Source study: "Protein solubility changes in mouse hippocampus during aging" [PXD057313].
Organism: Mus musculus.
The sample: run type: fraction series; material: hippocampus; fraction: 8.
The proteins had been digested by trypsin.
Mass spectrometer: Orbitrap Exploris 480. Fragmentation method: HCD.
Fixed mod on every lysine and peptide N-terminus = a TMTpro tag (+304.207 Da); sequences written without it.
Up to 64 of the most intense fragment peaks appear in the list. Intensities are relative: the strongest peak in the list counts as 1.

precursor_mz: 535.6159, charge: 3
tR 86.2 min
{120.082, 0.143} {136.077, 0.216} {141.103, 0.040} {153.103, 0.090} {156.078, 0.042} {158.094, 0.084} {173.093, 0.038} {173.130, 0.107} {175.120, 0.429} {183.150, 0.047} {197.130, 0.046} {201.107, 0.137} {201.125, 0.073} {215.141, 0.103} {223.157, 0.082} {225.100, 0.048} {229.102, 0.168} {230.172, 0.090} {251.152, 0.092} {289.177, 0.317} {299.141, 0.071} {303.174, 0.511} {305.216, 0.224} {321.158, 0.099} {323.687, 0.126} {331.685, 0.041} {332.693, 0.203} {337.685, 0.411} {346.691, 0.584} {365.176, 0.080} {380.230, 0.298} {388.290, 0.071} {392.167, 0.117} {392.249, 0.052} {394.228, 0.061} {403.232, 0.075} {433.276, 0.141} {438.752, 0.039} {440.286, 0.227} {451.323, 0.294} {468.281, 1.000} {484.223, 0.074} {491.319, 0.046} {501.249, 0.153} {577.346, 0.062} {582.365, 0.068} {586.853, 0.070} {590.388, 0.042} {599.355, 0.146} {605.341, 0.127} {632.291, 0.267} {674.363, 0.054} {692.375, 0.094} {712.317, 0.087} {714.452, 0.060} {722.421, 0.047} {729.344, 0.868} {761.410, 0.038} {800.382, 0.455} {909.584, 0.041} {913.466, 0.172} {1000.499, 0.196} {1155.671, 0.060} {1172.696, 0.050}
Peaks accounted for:
175.120  y1
501.249  y3
632.291  y4
729.344  y5
365.176  y5(2+)
800.382  y6
913.466  y7
1000.499  y8
468.281  b1
605.341  b2
303.174  b2(2+)
692.375  b3
346.691  b3(2+)
403.232  b4(2+)
438.752  b5(2+)
158.094  y1-17
321.158  y2-17
484.223  y3-17
712.317  y5-17
674.363  b3-18
337.685  b3-18(2+)
394.228  b4-18(2+)
440.286  a1
577.346  a2
173.130  int SL-28
201.107  int PM-28
201.125  int SL
225.100  int HS
229.102  int PM
392.167  int PMY
136.077  Imm-Y
305.216  intact tag
Candidate: YHSLAPMYYR
Confidence in the match: 0.99
Next best: -
Modifications: only the fixed ones
Molecular formula: C69[13C]7H110N16[15N]2O18S
Calculated monoisotopic mass: 1603.8142 Da
Mass error: +7.3 ppm
Cleavages seen: 8 of 9